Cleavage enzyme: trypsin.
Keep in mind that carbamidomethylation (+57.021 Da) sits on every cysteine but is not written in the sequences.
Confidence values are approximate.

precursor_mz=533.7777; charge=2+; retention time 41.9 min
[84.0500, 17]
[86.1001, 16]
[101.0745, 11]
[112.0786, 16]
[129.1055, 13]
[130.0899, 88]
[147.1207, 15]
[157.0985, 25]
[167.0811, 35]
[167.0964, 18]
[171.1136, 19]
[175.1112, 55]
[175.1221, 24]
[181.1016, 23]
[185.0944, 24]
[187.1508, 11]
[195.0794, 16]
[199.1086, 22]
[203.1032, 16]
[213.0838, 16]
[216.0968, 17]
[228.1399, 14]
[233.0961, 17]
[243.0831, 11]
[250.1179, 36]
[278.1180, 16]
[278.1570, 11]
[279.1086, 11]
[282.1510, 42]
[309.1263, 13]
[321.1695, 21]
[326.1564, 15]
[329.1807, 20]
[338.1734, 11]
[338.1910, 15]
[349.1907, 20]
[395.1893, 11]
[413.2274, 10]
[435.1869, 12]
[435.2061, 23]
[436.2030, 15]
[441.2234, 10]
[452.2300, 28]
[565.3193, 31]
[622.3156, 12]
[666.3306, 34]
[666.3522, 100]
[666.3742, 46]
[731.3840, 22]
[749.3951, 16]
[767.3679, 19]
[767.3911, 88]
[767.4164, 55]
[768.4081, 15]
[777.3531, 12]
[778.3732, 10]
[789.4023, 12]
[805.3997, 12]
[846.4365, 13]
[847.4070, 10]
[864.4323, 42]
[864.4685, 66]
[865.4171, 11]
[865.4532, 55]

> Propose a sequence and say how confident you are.
TTPTTLNYR
Match confidence: near certain, 99%

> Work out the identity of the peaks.
86.1001 = immonium L/I, 175.1112 = a2+, 175.1221 = y1+, 185.0944 = b2-H2O+, 203.1032 = b2+, 282.1510 = b3-H2O+, 338.1910 = y2+, 435.2061 = y3-NH3+, 452.2300 = y3+, 565.3193 = y4+, 666.3522 = y5+, 749.3951 = y6-H2O+, 767.4164 = y6+, 846.4365 = y7-H2O+, 864.4685 = y7+

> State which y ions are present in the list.
y1, y2, y3, y4, y5, y6 and y7.

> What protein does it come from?
Pyridine nucleotide-disulfide oxidoreductase (B0X56_04635, A0ABD6QWW5, Helicobacter pylori), residues 184 to 192 (other genes whose proteins hold it: 37).

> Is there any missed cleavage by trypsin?
No.